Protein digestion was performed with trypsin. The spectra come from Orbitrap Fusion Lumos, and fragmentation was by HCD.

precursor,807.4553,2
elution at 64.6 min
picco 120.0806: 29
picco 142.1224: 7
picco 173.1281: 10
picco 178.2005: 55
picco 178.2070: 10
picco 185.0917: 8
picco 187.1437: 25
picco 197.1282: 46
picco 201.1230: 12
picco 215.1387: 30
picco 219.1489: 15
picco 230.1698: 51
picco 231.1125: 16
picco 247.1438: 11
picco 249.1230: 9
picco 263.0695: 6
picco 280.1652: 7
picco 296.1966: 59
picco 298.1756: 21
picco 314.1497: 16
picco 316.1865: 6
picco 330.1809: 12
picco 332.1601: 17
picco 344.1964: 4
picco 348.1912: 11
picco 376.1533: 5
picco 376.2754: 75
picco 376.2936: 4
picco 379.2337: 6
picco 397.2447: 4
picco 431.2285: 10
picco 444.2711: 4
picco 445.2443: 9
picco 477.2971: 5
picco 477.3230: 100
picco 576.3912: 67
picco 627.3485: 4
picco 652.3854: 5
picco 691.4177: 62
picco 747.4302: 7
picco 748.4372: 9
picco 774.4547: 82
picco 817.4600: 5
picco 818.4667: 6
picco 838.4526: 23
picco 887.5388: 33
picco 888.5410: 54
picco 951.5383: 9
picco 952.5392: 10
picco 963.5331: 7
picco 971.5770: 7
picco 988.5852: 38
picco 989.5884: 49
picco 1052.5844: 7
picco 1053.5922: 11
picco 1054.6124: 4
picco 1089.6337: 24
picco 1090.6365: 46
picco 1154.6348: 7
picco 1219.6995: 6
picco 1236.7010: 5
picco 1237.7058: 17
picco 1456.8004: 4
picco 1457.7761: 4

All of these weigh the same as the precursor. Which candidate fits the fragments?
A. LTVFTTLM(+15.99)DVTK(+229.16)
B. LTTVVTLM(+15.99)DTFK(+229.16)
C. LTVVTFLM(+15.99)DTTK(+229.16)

Option A: LTVFTTLM(+15.99)DVTK(+229.16). Compare the matched b and y ions: 8 for A, 3 for B and 3 for C.

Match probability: 99%
What each peak is: 120.0806 = imm. F, 187.1437 = a2, 197.1282 = b2-H2O, 215.1387 = b2, 230.1698 = cleaved tag, 296.1966 = b3-H2O, 298.1756 = int(TTL-H2O), 316.1865 = int(TTL), 330.1809 = int(TVF-H2O), 348.1912 = int(TVF), 376.1533 = int(LM(+15.99)D), 376.2754 = y1, 477.3230 = y2, 576.3912 = y3, 691.4177 = y4, 774.4547 = y5-CH4SO, 838.4526 = y5, 887.5388 = y6-CH4SO, 951.5383 = y6, 952.5392 = y6 13C, 988.5852 = y7-CH4SO, 1052.5844 = y7, 1089.6337 = y8-CH4SO, 1236.7010 = y9-CH4SO